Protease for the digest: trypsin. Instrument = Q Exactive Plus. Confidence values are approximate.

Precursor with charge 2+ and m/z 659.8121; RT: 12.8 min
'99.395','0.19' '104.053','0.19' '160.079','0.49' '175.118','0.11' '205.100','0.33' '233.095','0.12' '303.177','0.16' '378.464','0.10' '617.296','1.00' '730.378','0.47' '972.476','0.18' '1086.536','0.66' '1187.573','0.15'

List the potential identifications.
MTGGGGQLGQEQR
Confidence in the match: 99%

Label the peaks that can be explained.
y1 at 175.12; y2 at 303.18; y5 at 617.30; y6 at 730.38; y9 at 972.48; y11 at 1086.54; y12 at 1187.57; b2 at 233.10; a2 at 205.10; imm(M) at 104.05